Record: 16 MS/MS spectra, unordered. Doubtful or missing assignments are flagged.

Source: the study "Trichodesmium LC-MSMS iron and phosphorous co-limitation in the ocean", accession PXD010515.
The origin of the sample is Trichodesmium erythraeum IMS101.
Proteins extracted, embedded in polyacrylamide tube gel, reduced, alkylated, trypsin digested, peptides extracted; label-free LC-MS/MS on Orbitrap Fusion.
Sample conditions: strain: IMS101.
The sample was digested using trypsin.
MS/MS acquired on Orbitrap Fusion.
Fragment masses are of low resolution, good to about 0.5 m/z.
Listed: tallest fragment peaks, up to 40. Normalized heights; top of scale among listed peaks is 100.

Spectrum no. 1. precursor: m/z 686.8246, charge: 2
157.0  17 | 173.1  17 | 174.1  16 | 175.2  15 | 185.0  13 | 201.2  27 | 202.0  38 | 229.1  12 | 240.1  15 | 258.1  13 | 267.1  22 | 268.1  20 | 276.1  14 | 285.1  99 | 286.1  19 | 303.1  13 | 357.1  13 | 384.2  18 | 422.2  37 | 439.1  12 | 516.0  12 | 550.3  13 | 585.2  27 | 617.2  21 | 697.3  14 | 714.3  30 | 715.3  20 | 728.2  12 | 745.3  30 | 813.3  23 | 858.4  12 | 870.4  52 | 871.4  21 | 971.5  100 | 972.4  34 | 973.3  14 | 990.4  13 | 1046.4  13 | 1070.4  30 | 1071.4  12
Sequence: no reliable match

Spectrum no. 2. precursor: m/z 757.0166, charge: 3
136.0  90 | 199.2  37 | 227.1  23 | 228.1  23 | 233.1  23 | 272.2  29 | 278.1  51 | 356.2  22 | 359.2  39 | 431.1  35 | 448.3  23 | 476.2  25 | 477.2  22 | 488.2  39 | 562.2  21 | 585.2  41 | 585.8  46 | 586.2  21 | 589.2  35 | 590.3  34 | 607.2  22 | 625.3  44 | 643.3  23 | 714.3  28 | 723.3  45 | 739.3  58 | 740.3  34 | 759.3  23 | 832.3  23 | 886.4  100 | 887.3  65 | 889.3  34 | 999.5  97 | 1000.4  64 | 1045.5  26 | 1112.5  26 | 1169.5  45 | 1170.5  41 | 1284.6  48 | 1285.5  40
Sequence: unassigned

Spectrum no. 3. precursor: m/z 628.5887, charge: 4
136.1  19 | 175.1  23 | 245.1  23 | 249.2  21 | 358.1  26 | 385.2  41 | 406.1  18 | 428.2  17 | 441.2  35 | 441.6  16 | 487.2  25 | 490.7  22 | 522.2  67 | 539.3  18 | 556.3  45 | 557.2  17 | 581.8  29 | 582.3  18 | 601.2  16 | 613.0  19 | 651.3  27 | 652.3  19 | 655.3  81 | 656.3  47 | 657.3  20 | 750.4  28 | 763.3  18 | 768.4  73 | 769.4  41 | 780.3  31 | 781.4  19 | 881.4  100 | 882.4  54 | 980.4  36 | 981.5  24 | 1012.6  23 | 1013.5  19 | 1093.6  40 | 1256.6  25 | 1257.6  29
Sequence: not identified

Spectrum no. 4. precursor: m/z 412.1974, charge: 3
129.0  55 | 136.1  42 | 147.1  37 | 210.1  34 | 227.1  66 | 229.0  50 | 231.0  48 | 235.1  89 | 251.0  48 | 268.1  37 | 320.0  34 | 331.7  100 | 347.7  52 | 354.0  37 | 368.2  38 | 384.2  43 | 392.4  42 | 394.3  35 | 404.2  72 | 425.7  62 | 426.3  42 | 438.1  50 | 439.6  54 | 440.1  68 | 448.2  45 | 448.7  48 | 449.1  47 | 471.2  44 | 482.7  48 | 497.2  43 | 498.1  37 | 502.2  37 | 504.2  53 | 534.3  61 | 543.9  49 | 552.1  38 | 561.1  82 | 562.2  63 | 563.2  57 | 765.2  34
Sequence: unidentified

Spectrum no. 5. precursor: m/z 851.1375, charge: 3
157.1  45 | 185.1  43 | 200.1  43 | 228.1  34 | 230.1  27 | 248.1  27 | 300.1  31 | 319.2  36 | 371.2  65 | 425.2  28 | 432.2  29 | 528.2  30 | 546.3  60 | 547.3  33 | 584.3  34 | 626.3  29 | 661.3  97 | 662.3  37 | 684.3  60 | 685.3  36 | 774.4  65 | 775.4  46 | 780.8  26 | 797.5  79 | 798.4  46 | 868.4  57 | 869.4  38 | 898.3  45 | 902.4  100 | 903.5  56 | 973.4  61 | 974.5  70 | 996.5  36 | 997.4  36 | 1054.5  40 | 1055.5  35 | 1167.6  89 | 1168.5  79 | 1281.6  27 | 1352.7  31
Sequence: no peptide assigned

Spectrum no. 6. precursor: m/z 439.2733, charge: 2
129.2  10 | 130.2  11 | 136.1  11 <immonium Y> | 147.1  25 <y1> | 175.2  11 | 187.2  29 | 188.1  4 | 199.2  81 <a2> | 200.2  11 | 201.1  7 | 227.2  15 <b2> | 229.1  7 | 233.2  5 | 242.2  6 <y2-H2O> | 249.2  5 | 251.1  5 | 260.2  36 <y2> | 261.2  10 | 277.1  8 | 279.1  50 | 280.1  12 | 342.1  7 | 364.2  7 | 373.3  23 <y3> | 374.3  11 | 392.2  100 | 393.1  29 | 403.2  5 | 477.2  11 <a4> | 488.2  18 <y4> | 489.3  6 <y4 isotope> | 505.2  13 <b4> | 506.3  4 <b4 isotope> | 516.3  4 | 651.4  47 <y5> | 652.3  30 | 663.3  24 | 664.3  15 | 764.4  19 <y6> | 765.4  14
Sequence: IIYDLLK (very strong, 98%)

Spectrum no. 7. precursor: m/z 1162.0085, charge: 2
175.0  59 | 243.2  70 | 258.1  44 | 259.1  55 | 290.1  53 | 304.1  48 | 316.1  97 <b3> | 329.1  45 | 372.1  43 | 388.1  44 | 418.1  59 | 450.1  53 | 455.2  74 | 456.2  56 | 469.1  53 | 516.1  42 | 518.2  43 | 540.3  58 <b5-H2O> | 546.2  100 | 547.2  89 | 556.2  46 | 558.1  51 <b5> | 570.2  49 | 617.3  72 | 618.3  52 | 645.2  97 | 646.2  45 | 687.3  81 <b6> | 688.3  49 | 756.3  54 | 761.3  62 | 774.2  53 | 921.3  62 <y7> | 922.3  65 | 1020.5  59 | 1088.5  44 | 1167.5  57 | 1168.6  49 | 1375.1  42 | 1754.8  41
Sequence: SVELEEIASEPFAPC[Carbamidomethyl]C[Carbamidomethyl]QVEE (weak, 60%)

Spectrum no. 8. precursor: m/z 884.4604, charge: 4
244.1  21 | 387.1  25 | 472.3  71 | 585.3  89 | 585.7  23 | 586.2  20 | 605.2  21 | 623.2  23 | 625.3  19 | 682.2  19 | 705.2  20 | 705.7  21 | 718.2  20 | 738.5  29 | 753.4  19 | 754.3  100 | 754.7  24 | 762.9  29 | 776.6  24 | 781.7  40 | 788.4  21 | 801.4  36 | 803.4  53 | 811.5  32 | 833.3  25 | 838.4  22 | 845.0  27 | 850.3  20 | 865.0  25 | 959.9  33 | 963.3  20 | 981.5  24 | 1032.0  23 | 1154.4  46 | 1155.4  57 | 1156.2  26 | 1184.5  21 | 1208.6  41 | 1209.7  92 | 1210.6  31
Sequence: not identified

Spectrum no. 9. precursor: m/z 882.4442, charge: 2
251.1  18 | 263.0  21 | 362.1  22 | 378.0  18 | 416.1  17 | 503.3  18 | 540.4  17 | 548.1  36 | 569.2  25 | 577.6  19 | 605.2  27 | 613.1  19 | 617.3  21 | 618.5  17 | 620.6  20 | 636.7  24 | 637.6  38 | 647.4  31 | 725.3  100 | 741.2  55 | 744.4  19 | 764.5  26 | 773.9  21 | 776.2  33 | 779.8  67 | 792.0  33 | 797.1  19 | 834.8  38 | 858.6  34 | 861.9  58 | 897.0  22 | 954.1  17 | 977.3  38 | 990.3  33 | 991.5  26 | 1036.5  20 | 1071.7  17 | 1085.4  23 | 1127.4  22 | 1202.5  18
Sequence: no peptide assigned

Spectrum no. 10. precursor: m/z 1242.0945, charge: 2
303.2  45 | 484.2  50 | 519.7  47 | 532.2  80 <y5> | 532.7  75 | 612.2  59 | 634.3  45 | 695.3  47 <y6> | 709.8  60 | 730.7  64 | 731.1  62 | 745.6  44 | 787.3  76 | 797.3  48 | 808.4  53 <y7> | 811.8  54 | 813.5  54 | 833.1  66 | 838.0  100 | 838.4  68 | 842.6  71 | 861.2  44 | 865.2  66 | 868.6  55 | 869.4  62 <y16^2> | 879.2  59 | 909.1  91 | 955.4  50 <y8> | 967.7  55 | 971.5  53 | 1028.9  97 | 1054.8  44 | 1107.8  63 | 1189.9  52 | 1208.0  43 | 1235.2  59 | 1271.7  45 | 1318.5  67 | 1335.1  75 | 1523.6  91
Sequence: NISSGVTSSQPVGQGEFIYANGDR (strong, 85%)

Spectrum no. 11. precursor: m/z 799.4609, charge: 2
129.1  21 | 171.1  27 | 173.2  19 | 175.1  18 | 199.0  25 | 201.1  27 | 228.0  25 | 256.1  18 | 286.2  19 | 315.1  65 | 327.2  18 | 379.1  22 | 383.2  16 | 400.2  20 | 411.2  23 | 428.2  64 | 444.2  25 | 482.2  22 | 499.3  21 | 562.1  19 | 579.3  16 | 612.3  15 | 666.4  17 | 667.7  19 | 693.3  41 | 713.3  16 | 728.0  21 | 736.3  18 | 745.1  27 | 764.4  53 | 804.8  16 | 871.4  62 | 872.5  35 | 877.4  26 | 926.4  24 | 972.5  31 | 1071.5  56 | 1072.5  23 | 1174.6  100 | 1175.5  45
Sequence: no peptide assigned

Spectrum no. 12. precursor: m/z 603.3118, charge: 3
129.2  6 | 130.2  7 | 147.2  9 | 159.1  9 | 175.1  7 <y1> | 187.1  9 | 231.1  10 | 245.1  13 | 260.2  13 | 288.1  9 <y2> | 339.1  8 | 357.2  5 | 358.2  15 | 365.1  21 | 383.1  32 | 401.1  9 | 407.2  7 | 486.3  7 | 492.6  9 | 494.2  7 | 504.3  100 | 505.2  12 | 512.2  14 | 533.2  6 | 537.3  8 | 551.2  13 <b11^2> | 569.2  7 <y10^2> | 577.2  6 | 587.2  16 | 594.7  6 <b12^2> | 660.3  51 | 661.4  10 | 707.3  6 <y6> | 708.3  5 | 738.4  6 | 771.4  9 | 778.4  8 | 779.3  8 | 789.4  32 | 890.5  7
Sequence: C[Carbamidomethyl]LVGGALVFSPSQGM[Oxidation]IR (weak, 50%)

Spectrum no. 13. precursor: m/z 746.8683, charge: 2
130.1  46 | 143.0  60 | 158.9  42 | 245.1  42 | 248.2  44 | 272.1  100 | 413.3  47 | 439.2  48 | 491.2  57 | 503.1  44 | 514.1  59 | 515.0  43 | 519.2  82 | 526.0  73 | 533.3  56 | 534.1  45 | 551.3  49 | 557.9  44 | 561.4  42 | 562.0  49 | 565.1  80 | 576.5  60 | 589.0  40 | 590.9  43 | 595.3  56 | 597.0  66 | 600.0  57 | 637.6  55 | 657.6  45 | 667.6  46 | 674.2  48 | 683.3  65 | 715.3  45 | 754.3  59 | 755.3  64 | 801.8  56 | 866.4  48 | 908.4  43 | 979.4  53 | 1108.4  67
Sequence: not identified

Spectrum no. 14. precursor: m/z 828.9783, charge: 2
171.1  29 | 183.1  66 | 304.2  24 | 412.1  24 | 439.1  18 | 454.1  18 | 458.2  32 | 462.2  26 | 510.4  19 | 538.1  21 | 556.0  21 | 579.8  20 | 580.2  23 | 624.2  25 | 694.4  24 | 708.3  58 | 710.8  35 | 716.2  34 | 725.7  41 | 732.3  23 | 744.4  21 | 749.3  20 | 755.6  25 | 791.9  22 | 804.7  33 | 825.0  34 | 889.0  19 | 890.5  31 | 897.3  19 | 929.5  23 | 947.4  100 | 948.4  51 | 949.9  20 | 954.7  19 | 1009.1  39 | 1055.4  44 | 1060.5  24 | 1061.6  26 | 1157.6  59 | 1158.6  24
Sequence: no peptide assigned

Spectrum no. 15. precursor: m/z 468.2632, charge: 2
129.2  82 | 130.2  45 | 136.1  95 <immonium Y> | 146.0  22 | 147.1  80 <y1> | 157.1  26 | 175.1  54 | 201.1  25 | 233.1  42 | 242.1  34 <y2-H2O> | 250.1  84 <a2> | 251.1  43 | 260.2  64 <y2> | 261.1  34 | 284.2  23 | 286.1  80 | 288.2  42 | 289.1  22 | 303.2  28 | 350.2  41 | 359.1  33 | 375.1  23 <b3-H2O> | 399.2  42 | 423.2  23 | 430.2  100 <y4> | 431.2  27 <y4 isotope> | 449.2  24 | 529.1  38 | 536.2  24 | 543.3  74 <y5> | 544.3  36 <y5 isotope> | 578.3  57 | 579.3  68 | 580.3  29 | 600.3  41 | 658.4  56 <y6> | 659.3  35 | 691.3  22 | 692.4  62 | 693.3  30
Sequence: NYDLGILK (strong, 95%)

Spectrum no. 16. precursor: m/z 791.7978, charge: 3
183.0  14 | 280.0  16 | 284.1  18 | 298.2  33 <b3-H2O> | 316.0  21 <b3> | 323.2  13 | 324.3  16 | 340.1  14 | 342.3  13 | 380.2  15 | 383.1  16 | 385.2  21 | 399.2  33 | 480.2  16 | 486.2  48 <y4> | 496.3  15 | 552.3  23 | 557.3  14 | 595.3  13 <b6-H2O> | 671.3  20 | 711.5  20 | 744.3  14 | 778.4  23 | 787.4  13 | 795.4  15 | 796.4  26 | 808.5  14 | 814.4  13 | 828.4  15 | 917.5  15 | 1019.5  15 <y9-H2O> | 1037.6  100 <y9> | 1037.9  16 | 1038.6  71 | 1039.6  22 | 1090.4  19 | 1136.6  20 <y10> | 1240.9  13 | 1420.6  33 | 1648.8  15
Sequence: EVSLLALLDPWVPILLDPNKK (weak, 60%)